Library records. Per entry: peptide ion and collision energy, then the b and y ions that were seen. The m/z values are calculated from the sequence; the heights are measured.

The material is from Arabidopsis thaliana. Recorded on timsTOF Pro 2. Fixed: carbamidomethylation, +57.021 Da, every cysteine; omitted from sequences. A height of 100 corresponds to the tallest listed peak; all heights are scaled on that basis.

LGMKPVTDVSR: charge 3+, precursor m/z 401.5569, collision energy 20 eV
Mz=451.2587 h=100 annotation=y8(2+)
Mz=577.2940 h=81 annotation=y5
Mz=387.2112 h=74 annotation=y7(2+)
Mz=516.7789 h=63 annotation=y9(2+)
Mz=361.2194 h=62 annotation=y3
Mz=476.2463 h=58 annotation=y4
Mz=676.3624 h=44 annotation=y6
Mz=773.4152 h=30 annotation=y7
Mz=842.4440 h=28 annotation=b8
Mz=545.2897 h=26 annotation=y10(2+)
Mz=626.3694 h=8 annotation=b6

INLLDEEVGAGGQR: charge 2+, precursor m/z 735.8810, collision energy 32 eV
Mz=341.2183 h=100 annotation=b3
Mz=228.1343 h=72 annotation=b2
Mz=644.3475 h=54 annotation=y7
Mz=545.2791 h=52 annotation=y6
Mz=926.4829 h=49 annotation=b8
Mz=360.1990 h=48 annotation=y3
Mz=1017.4596 h=48 annotation=y10
Mz=488.2576 h=46 annotation=y5
Mz=417.2205 h=39 annotation=y4
Mz=1243.6277 h=29 annotation=y12
Mz=454.3024 h=27 annotation=b4
Mz=1130.5437 h=20 annotation=y11
Mz=773.3900 h=19 annotation=y8
Mz=902.4326 h=17 annotation=y9

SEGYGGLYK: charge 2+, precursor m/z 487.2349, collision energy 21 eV
Mz=757.3879 h=100 annotation=y7
Mz=537.3031 h=93 annotation=y5
Mz=551.2096 h=72 annotation=b6
Mz=494.1881 h=53 annotation=b5
Mz=217.0819 h=49 annotation=b2
Mz=700.3665 h=28 annotation=y6

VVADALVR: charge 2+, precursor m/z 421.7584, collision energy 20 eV
Mz=644.3726 h=100 annotation=y6
Mz=274.1874 h=80 annotation=y2
Mz=743.4410 h=60 annotation=y7
Mz=458.3085 h=58 annotation=y4
Mz=573.3355 h=44 annotation=y5

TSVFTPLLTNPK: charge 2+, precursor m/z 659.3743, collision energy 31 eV
Mz=1030.5931 h=100 annotation=y9
Mz=883.5247 h=81 annotation=y8
Mz=358.2085 h=79 annotation=y3
Mz=572.3402 h=61 annotation=y5
Mz=536.2715 h=60 annotation=b5
Mz=859.4924 h=55 annotation=b8
Mz=1074.5830 h=53 annotation=b10
Mz=782.4771 h=49 annotation=y7
Mz=288.1554 h=47 annotation=b3
Mz=1129.6616 h=45 annotation=y10
Mz=459.2562 h=44 annotation=y4
Mz=685.4243 h=16 annotation=y6

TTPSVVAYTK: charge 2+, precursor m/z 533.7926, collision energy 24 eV
Mz=482.2609 h=100 annotation=y4
Mz=680.3978 h=91 annotation=y6
Mz=767.4298 h=89 annotation=y7
Mz=581.3293 h=80 annotation=y5
Mz=864.4825 h=74 annotation=y8
Mz=411.2238 h=73 annotation=y3